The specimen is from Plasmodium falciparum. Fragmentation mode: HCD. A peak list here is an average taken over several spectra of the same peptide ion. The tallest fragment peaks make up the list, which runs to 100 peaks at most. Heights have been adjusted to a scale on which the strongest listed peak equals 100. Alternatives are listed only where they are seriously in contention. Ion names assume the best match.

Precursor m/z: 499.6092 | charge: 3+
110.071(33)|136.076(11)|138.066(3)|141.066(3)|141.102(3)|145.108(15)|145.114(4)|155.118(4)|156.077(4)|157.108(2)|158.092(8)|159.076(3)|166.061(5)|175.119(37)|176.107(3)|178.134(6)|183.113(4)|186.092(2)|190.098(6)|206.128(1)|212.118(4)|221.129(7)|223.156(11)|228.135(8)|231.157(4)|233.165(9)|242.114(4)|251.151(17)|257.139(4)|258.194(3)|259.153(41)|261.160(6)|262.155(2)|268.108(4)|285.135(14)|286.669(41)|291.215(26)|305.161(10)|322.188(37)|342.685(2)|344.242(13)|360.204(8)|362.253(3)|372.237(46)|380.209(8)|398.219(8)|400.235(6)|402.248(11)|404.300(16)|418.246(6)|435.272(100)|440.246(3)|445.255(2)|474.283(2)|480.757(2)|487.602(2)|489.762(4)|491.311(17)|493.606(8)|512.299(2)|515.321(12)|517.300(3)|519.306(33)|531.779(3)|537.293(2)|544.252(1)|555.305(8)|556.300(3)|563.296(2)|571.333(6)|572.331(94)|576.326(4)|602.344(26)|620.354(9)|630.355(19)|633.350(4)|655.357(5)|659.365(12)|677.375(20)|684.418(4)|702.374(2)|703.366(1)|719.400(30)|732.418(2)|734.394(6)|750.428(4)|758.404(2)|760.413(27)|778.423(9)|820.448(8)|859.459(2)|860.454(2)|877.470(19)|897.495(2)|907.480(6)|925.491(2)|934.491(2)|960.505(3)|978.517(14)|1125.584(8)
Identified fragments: 175.12 is y1 +R, 322.19 is y2 +F, 435.27 is y3 +L, 572.33 is y4 +H, 286.67 is y4 2+, 719.40 is y5 +F, 360.20 is y5 2+, 820.45 is y6 +T, 877.47 is y7 +G, 978.52 is y8 +T, 489.76 is y8 2+, 1125.58 is y9 +F, 563.30 is y9 2+, 259.15 is b1 +[+144.1021]-N, 372.24 is b2 +I, 519.31 is b3 +F, 620.35 is b4 +T, 677.38 is b5 +G, 778.42 is b6 +T, 925.49 is b7 +F, 531.78 is b8 2+ +H, 157.11 is y1-H2O, 158.09 is y1-NH3, 305.16 is y2-NH3, 418.25 is y3-NH3, 555.31 is y4-NH3, 702.37 is y5-NH3, 859.46 is y7-H2O, 960.51 is y8-H2O, 480.76 is y8-H2O 2+, 602.34 is b4-H2O, 659.37 is b5-H2O, 760.41 is b6-H2O, 907.48 is b7-H2O, 231.16 is a1, 344.24 is a2, 491.31 is a3, 750.43 is a6, 897.50 is a7, 493.61 is precursor-H2O 3+, 141.07 is int(TG-H2O), 159.08 is int(TG), 223.16 is int(HL-CO), 233.17 is int(IF-CO), 251.15 is int(HL), 257.14 is int(FH-CO), 261.16 is int(IF), 285.14 is int(FH), 398.22 is int(FHL), 110.07 is immonium H, 145.11 is intact tag, 556.30 is y4-NH3 isotope, 703.37 is y5-NH3 isotope, 860.45 is y7-H2O isotope
Best match: [+144.1021]-NIFTGTFHLFR
Confidence: 0.99
Explained intensity: 78%
From protein: Niemann-Pick type C1-related protein (NCR1, Q8I266)
Position in protein: 663-673